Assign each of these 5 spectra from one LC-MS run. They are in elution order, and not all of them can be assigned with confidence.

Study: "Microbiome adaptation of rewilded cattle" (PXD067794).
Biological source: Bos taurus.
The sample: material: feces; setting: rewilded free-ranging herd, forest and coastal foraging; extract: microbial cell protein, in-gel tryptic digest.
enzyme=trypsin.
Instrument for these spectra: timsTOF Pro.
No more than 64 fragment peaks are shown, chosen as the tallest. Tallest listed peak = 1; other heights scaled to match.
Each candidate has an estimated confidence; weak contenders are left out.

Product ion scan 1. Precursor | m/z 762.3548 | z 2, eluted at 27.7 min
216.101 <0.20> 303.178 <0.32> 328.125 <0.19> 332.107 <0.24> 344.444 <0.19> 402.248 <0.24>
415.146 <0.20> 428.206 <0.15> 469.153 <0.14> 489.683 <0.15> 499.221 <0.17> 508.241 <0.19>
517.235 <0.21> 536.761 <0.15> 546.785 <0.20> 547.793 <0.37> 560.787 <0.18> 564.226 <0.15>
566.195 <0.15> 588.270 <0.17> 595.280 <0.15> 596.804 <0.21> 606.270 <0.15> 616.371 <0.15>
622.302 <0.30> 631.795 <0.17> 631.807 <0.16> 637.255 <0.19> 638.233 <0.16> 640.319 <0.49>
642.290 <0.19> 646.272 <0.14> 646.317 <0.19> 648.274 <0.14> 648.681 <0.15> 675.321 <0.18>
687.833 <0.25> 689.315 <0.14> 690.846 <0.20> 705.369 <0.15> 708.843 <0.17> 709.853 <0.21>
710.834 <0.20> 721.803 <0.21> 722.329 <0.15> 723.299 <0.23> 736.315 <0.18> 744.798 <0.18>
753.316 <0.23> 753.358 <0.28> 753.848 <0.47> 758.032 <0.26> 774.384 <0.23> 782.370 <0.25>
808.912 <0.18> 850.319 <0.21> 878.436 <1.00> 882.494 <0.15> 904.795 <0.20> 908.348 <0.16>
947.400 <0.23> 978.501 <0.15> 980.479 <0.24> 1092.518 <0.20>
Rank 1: DESTNVDM(ox)TLVQR (prob. 95%)
Assignments:
303.178: y2
332.107: b3
402.248: y3
415.146: b4-H2O
596.804: y10++
616.371: y5
631.807: y11-NH3++
640.319: y11++
646.272: b6
753.358: prec-H2O++
753.848: prec-NH3++
878.436: y7
908.348: b8

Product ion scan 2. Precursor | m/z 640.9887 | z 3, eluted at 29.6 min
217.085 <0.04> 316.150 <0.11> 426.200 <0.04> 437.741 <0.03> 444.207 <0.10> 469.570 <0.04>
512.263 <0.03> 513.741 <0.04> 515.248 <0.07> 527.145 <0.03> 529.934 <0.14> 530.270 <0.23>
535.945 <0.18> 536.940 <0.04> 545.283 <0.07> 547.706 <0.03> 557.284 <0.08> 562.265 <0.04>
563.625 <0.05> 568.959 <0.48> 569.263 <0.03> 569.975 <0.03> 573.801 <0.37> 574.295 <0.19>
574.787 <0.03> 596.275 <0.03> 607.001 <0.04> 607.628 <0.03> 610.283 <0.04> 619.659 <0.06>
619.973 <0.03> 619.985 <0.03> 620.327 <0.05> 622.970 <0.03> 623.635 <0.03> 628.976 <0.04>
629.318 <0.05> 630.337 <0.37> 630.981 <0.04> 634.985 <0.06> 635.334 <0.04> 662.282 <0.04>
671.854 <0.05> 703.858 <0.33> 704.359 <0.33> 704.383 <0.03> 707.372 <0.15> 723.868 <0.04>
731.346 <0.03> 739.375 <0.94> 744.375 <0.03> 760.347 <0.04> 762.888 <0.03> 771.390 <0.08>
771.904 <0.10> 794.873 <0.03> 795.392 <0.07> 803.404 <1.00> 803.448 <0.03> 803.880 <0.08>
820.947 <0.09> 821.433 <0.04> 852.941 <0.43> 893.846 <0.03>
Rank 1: SEVQAM(ox)LGQSTEELRAR (prob. 99%)
Assignments:
217.085: b2
316.150: b3
426.200: b4-H2O
437.741: y7++
444.207: b4
515.248: b5
545.283: y9++
568.959: y15+++
573.801: y10++
630.337: y11++
634.985: prec-H2O+++
662.282: b6
671.854: y12-CH4SO++
703.858: y12++
704.359: y12++ M+1
707.372: y13-CH4SO++
739.375: y13++
803.404: y14++
852.941: y15++

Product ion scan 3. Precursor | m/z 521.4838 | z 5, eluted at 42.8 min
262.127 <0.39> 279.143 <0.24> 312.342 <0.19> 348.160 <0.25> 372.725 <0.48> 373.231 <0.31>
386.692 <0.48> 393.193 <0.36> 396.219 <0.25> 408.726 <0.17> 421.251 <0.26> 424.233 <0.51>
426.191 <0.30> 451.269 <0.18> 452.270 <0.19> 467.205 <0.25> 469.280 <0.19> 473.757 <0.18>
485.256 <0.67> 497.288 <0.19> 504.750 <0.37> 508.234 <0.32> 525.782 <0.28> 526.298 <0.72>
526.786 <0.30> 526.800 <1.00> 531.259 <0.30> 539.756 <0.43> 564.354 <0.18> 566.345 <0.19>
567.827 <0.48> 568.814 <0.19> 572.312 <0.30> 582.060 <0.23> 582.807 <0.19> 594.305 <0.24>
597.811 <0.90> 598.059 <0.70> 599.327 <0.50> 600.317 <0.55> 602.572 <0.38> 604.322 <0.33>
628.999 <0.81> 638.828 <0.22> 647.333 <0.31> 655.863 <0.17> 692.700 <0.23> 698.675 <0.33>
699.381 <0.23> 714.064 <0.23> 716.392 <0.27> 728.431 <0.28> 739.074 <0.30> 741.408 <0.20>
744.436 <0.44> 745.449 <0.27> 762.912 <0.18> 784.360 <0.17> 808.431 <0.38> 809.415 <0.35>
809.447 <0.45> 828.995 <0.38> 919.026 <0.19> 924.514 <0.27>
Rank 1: VVQGKEPAHLM(ox)SLFGGKPM(ox)IIYR (prob. 90%)
Assignments:
396.219: b8-H2O++
451.269: y3
473.757: b9++
497.288: y8++
525.782: y9++
564.354: y4
599.327: y10++
638.828: b12-NH3++
647.333: b12++
655.863: y11++
699.381: y12++
744.436: y6-CH4SO
808.431: y6
809.447: b8

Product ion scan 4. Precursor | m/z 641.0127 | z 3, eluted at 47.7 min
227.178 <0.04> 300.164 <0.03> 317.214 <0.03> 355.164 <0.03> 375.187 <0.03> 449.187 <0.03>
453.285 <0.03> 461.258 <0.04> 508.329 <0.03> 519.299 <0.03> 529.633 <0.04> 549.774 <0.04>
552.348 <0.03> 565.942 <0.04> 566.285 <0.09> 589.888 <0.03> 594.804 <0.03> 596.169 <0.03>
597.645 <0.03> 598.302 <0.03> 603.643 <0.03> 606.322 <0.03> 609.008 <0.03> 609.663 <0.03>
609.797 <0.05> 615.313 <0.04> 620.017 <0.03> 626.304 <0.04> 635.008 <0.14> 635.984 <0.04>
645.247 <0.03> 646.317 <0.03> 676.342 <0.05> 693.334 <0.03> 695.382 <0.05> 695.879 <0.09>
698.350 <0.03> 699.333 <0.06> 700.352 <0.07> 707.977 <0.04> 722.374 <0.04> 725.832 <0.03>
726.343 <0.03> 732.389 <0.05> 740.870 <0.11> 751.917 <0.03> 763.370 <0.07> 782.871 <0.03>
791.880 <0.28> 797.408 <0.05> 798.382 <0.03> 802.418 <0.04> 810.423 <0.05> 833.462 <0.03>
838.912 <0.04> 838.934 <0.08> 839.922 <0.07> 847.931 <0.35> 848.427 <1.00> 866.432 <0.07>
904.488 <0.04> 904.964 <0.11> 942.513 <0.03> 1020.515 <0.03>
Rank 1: LLTLEDKELGSGNFGTVK (prob. 90%)
Assignments:
227.178: b2
519.299: b9-H2O++
552.348: b5-H2O
635.008: prec-H2O+++
676.342: y13++
722.374: y7
740.870: y14++
797.408: y15++
838.934: y16-H2O++
847.931: y16++
848.427: y9-H2O
866.432: y9
904.488: y17++
942.513: b8

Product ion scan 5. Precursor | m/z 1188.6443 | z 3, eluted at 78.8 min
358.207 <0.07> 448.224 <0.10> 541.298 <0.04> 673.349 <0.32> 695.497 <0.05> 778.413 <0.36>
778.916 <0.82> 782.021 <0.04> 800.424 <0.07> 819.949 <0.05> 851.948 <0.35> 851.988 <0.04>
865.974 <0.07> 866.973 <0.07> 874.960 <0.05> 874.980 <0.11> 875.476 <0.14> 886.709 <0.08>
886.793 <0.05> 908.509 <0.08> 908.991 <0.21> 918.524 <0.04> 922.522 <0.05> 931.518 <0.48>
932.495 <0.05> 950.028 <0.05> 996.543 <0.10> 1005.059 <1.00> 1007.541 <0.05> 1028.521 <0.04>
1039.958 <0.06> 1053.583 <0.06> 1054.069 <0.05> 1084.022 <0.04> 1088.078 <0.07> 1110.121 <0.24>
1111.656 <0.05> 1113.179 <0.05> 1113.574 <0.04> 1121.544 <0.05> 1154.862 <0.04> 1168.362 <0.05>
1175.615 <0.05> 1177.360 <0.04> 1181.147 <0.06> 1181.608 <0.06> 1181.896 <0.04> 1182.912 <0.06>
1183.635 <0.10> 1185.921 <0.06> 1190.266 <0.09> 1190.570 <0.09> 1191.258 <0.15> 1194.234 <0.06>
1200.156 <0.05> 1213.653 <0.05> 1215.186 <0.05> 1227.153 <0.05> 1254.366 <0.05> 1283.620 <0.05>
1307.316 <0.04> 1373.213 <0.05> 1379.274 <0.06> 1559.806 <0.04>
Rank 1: YLQTLTTIAAEKNSTIIFPLPIDM(ox)LQAIM(ox)GPK (prob. 60%); or none of these (prob. 40%)
Assignments:
448.224: y4
673.349: y12++
778.413: y14++
819.949: y15-CH4SO++
851.948: y15++
865.974: b16-H2O++
874.980: b16++
875.476: b16++ M+1
908.509: y16++
922.522: b17-H2O++
931.518: b17++
996.543: b18-NH3++
1005.059: b18++
1053.583: b19++
1110.121: b20++
1215.186: b22++